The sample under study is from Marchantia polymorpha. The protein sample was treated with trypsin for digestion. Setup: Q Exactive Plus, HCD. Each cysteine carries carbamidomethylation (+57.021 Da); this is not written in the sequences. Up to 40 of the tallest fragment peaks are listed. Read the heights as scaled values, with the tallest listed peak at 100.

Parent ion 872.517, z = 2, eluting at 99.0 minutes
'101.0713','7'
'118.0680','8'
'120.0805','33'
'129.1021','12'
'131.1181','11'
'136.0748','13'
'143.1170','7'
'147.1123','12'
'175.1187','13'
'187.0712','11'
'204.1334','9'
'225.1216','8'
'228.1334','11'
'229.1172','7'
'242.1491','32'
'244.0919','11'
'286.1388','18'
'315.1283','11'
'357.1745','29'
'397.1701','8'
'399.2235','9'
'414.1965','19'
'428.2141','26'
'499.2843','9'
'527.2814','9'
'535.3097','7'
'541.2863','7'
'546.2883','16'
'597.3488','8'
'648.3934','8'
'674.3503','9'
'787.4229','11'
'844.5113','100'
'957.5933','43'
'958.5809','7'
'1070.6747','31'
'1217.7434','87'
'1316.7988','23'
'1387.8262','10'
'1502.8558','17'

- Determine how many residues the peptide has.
  16 residues long.

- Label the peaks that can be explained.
  101.0713 is imm(Q); 120.0805 is imm(F); 129.1021 is y1-H2O; 147.1123 is y1; 187.0712 is internal DA; 225.1216 is b2-NH3; 242.1491 is b2; 244.0919 is internal QD; 286.1388 is internal DAV; 315.1283 is internal QDA; 357.1745 is b3; 414.1965 is internal QDAV; 428.2141 is b4; 499.2843 is a5; 527.2814 is b5; 535.3097 is y5; 648.3934 is y6; 674.3503 is b6; 787.4229 is b7; 844.5113 is y8; 957.5933 is y9; 1070.6747 is y10; 1217.7434 is y11; 1316.7988 is y12; 1502.8558 is y14

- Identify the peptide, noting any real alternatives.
  LQDAVFLIPVLSSLTK, probability 99%